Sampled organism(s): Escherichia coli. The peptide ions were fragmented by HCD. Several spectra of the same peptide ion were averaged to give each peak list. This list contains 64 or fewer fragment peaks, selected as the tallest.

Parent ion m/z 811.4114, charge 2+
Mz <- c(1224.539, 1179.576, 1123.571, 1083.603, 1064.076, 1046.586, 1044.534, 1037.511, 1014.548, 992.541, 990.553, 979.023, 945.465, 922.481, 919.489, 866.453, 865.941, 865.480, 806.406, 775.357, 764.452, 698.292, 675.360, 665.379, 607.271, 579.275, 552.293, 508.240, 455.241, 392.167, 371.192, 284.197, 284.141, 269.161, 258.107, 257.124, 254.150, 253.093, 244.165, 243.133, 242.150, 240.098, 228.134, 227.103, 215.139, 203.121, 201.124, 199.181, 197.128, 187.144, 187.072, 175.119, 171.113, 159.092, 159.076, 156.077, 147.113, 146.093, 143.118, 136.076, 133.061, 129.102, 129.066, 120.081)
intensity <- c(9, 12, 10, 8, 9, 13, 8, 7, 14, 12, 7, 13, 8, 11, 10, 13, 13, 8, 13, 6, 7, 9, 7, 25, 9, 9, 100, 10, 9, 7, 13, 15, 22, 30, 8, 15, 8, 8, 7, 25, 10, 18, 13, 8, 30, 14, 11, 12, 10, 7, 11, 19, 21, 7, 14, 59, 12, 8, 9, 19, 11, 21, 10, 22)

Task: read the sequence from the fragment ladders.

The neutral mass calculated from the precursor m/z 811.4114 and charge 2+ is 1620.808 Da.

For the y series, read from the C-terminus and start from water plus a proton (19.018):
y1 156.077: +137.059 = H
y2 269.161: +113.084 = L/I
y3 455.241: +186.080 = W
y4 552.293: +97.052 = P
y5 665.379: +113.086 = L/I
y6 764.452: +99.073 = V
y8 992.541: +228.089 = a mass that would fit M + P, or N + N
y9 1123.571: +131.030 = M
How far from the last y ion to MH+? 498.24 = a gap, not read here

In the b series, reading runs from the N-terminus and begins at a proton (1.007):
b2 243.133: +242.126 = a mass that would fit E + L/I, or K + N
b3 371.192: +128.059 = Q

Joining the ladders at b 371.192 and y 1123.571: 128.06 = Q

These steps get as far as [242.126]QQM[228.089]VLPWLH, leaving the gaps open. Leu and Ile weigh the same, so both are written L.

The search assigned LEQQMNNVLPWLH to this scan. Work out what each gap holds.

The gap of 242.126 is LE, calculated 242.127.
The gap of 228.089 is NN, calculated 228.086.
The whole peptide comes to 1620.808 Da, against 1620.808 measured.

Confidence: 99%
Peak labels:
y1	156.077
y2	269.161
y3	455.241
y4	552.293
y5	665.379
y6	764.452
y8	992.541
y9	1123.571
b2	243.133
b3	371.192
a2	215.139
immonium W	159.092